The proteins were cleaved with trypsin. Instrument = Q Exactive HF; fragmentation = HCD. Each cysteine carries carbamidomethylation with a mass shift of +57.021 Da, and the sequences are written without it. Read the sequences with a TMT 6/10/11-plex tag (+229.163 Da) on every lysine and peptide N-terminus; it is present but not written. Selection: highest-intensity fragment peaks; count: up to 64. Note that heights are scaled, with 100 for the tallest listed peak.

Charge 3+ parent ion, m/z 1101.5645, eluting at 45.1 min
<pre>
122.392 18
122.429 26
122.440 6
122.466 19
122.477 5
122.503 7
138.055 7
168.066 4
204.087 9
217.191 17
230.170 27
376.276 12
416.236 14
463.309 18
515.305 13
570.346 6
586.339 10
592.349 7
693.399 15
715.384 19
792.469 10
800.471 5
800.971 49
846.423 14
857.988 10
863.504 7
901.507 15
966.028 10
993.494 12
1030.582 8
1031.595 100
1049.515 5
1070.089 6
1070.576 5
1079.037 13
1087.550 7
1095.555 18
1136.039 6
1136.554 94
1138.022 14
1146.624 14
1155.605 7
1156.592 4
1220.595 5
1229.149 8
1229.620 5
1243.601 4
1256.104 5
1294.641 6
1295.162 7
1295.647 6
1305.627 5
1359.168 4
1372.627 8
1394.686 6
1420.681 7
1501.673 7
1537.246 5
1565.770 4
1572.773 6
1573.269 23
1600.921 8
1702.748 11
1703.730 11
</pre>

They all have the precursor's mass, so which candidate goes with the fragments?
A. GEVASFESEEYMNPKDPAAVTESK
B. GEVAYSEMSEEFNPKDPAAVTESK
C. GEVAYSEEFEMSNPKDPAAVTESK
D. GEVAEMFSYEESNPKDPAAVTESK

Candidate D.

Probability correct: 99%
Annotated peaks: 230.170 (intact tag), 376.276 (y1), 416.236 (b2), 463.309 (y2), 515.305 (b3), 570.346 (int(PKD)), 586.339 (b4), 592.349 (y3), 693.399 (y4), 715.384 (b5), 792.469 (y5), 800.971 (y11²⁺), 846.423 (b6), 857.988 (y12²⁺), 863.504 (y6), 901.507 (y13²⁺), 966.028 (y14²⁺), 993.494 (b7), 1031.595 (y8), 1079.037 (b15²⁺), 1095.555 (parent-H2O³⁺), 1136.554 (b16²⁺), 1146.624 (y9), 1155.605 (y17²⁺), 1220.595 (b18²⁺), 1229.149 (y18²⁺), 1243.601 (b9), 1256.104 (b19²⁺), 1294.641 (y19²⁺), 1305.627 (b20²⁺), 1359.168 (y20²⁺), 1372.627 (b10), 1394.686 (y21²⁺), 1420.681 (b22²⁺), 1501.673 (b11), 1600.921 (y11), 1702.748 (b13)